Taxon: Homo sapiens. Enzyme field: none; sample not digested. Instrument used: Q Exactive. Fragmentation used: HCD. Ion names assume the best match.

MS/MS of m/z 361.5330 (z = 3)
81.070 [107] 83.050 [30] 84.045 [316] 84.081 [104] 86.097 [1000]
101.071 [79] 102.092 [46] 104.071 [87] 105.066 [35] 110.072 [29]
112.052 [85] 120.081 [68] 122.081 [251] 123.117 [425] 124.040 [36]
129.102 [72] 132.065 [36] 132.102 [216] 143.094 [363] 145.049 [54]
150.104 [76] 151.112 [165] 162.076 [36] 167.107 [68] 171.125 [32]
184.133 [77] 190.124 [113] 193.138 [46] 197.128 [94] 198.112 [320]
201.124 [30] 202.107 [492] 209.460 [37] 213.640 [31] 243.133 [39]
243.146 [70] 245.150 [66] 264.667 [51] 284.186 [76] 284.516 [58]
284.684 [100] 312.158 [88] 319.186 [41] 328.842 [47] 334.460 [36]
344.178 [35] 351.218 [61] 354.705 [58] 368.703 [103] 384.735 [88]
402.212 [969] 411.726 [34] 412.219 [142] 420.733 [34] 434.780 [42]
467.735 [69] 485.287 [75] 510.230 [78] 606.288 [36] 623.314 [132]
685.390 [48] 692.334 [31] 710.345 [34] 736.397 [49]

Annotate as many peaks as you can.
mz,ion
84.05,imm. E-H2O
84.08,imm. K-NH3
86.10,imm. L/I
101.07,imm. Q
110.07,imm. H
132.10,y1
243.13,y2-NH3
312.16,b5(2+)
368.70,b6(2+)
412.22,b7(2+)
467.74,b8-NH3(2+)
510.23,b4
606.29,b5-NH3
623.31,b5
736.40,b6

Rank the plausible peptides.
KEHDILSQL
Confidence: 0.99

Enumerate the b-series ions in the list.
b4, b5, b6 and b7.